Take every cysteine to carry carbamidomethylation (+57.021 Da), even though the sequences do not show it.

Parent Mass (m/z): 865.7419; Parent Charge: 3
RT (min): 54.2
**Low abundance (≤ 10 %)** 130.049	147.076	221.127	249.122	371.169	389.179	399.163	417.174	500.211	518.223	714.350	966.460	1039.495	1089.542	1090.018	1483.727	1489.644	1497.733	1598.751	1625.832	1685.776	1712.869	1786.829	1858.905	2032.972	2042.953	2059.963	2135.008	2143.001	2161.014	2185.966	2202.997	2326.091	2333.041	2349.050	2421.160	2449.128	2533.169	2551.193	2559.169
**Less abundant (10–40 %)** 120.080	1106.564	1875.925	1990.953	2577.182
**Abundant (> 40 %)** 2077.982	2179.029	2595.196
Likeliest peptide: [Gln->pyro-Glu]-QGTFTSDYSKYLDSRRAQDFVQ [0.99]
Modified residues: cyclisation to pyroglutamate on the N-terminus | Calculated mass: 2594.2037 Da | Precursor mass error: +0.0 ppm | Bonds covered: 11 of 21 | Residues whose order the peaks leave open: Q1-T3, Y11-D13, S14-D19, F20-V21
Interpreted peaks: 2595.196 -> p | 2077.982 -> y17 | 2179.029 -> y18 | 1106.564 -> y9 | 1875.925 -> y15 | 1990.953 -> y16 | 120.080 -> F immonium | 2202.997 -> b19 | 2161.014 -> y18-H2O | 2449.128 -> b21 | 2326.091 -> y19 | 1712.869 -> y14 | 2059.963 -> y17-H2O | 389.179 -> a4 | 147.076 -> y1 | 518.223 -> b5 | 500.211 -> b5-H2O | 1497.733 -> y12 | 1039.495 -> y17++ | 1489.644 -> b13 | 221.127 -> int(TF-CO) | 1625.832 -> y13 | 417.174 -> b4 | 1090.018 -> y18++ | 130.049 -> y1-NH3 | 2185.966 -> b19-NH3 | 249.122 -> int(TF) | 1858.905 -> y15-NH3 | 1089.542 -> y9-NH3 | 399.163 -> b4-H2O | 2333.041 -> b20-NH3

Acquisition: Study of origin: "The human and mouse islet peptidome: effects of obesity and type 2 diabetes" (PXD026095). The study's record names Homo sapiens and Mus musculus. Digestion: none; peptides measured without protease treatment. Analysis was carried out on Q Exactive.